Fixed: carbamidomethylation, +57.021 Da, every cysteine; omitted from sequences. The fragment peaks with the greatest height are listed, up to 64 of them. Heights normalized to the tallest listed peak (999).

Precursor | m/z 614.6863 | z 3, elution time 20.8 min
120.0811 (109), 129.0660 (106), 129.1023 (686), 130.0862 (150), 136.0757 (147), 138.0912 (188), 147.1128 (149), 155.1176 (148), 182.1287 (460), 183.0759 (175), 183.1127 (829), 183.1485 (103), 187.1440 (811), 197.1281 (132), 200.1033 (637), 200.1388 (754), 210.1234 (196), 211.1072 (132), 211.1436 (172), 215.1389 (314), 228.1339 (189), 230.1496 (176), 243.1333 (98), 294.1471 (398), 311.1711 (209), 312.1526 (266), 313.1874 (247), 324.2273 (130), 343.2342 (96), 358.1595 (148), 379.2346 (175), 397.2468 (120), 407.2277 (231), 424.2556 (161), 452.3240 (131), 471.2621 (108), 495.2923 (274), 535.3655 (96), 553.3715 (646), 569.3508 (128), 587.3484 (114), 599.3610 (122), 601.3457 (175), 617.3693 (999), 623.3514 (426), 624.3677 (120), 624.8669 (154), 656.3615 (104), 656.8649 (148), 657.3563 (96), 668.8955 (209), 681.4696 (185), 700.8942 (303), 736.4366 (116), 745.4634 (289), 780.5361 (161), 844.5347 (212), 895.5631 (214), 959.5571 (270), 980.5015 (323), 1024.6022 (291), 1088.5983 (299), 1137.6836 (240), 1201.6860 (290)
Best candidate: QVTIAQLEDVKPLLM[Oxidation]K, probability 99%
Monoisotopic mass: 1841.0332 Da | Precursor error: +2.1 ppm | Bond coverage: 11 of 15 | Protein: High-affinity zinc uptake system protein ZnuA (znuA, P39172) | Neutral mass: 1841.037 Da | Order taken from the database: Q1-V2, T3-I4, A5-Q6, P12-L13
Peak annotations: y1-H2O 129.1023; y1-NH3 130.0862; y1 147.1128; internal-PL-CO 183.1485; internal-TI-CO 187.1440; internal-TI-H2O 197.1281; internal-AQ 200.1033; a2 200.1388; b2-H2O 210.1234; b2-NH3 211.1072; internal-PL 211.1436; internal-TI 215.1389; b2 228.1339; y2-CH4SO 230.1496; internal-LE 243.1333; y2 294.1471; b3-H2O 311.1711; b3-NH3 312.1526; internal-IAQ 313.1874; internal-PLL 324.2273; y3-CH4SO 343.2342; internal-LED 358.1595; y3 407.2277; b4-H2O 424.2556; internal-KPLL 452.3240; internal-PLLM[Oxidation] 471.2621; b5-H2O 495.2923; y5-CH4SO 553.3715; y10-CH4SO²⁺ 569.3508; y10²⁺ 601.3457; y5 617.3693; b6-H2O 623.3514; y11-NH3²⁺ 656.8649; y12-CH4SO²⁺ 668.8955; y6-CH4SO 681.4696; y12²⁺ 700.8942; b7-H2O 736.4366; y6 745.4634; y7-CH4SO 780.5361; y7 844.5347; y8-CH4SO 895.5631; y8 959.5571; b9-H2O 980.5015; y9-CH4SO 1024.6022; y9 1088.5983; y10-CH4SO 1137.6836; y10 1201.6860

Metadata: The sample under study is from Escherichia coli. The sample: strain: JW0336 (Keio collection, lacI deletion); material: affinity-purified Pdu microcompartments; treatment: L-arabinose induction; dose: 0.4% L-arabinose; time: 1 h induction; medium: M9 minimal medium with 0.2% glucose; extract: SDS-PAGE gel band tryptic digest; method: nanoLC C18, solariX XR FT-ICR, HCD MS/MS. Enzyme used for proteolysis: trypsin. The fragments were produced by HCD.